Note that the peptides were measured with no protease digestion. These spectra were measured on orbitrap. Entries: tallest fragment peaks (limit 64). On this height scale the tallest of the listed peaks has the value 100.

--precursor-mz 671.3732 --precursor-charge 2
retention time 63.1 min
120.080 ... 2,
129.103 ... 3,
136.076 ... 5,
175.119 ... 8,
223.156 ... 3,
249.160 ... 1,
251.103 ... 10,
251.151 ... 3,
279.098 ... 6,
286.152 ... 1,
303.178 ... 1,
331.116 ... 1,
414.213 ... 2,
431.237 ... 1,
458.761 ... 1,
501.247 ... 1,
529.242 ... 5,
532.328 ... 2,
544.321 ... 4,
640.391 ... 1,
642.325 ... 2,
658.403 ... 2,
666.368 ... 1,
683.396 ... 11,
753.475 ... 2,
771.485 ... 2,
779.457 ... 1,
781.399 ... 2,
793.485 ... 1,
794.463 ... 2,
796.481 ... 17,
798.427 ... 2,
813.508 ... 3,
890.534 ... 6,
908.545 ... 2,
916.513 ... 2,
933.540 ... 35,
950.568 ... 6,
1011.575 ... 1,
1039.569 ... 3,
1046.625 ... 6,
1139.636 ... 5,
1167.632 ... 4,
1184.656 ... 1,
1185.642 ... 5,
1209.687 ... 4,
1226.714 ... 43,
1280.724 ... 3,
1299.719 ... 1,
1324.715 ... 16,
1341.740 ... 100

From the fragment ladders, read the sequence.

A precursor at m/z 671.3732 with charge 2+ means a neutral mass of 1340.732 Da.

y ions read from the C-terminal end; the starting point is water plus a proton (19.018):
y1 175.119: +156.101 = R
y2 303.178: +128.059 = Q
y3 431.237: +128.059 = Q
y4 544.321: +113.084 = L/I
y6 813.508: +269.187 = possibly L/I + R
y7 950.568: +137.060 = H
y9 1226.714: +276.146 = possibly L/I + Y
From the last y ion to the intact peptide (MH+): 115.03 = D

In the b series, reading runs from the N-terminus and begins at a proton (1.007):
b2 279.098: +278.091 = possibly D + Y, or F + M, or M + M(+15.99)
b4 529.242: +250.144 = possibly H + L/I
b5 642.325: +113.083 = L/I
b6 798.427: +156.102 = R
b8 1039.569: +241.142 = possibly L/I + Q
b9 1167.632: +128.063 = Q
Gap between the last b ion and the whole peptide (MH+, less water): 156.10 = R

Joining the ladders at b 279.098 and y 1226.714: 163.07 = Y
Joining the ladders at b 279.098 and y 950.568: 113.08 = L/I

Matched to DYIHIRIQQR, 1340.731 Da calc. The ladders do not distinguish L from I.

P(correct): 99%
Peak assignments:
175.119: y1
303.178: y2
431.237: y3
544.321: y4
813.508: y6
950.568: y7
532.328: y8^2+
1226.714: y9
279.098: b2
529.242: b4
642.325: b5
798.427: b6
1039.569: b8
1167.632: b9
286.152: y2-NH3
414.213: y3-NH3
683.396: y5-NH3
796.481: y6-NH3
933.540: y7-NH3
1046.625: y8-NH3
1209.687: y9-NH3
781.399: b6-NH3
251.103: a2
501.247: a4
1011.575: a8
1139.636: a9
1341.740: precursor
223.156: internal IH-CO
251.151: internal IH
136.076: Y immonium